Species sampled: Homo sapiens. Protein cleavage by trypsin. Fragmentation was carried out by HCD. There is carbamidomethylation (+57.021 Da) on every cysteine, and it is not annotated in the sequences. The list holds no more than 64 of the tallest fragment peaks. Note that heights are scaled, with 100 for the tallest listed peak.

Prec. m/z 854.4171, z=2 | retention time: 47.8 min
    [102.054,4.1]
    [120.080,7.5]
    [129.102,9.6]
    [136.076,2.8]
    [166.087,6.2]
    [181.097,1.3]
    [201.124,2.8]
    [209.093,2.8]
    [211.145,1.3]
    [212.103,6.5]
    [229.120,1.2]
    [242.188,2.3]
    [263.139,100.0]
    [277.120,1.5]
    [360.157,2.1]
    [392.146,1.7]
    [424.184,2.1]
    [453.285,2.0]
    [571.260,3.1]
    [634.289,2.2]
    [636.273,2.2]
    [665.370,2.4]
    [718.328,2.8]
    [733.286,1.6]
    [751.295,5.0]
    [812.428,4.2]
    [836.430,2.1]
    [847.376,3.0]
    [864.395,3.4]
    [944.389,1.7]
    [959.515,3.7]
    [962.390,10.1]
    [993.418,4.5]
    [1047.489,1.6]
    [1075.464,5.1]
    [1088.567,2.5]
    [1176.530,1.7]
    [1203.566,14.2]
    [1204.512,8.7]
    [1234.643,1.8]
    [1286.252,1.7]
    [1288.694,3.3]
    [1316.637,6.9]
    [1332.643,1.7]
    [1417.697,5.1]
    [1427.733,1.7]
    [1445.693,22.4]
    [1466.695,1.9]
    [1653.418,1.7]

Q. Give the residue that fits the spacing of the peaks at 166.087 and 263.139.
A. The two peaks differ by 97.052; this matches proline (P), residue mass 97.053.

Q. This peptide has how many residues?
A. A total of 14 residues.

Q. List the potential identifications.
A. KIPNPDFFEDLEPF, probability 0.99

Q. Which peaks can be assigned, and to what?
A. 263.139 y2, 1445.693 b12, 1203.566 b10, 120.080 immonium F, 1316.637 b11, 212.103 PN internal, 166.087 y1, 1417.697 a12, 751.295 PDFFED internal, 812.428 b7, 102.054 immonium E, 959.515 b8, 201.124 DL-CO internal, 665.370 b6, 242.188 b2, 424.184 FFE internal, 360.157 PDF internal, 453.285 b4, 392.146 FED internal, 277.120 FE internal, 211.145 IP internal, 229.120 DL internal

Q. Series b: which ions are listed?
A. b2, b4, b6, b7, b8, b10, b11 and b12.

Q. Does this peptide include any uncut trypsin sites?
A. Yes; the enzyme missed 1, after K1.

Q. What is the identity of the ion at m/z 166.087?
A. m/z 166.087 is assigned as y1, that is, the last residue (F), charge 1+.

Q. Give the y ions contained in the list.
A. y1 and y2.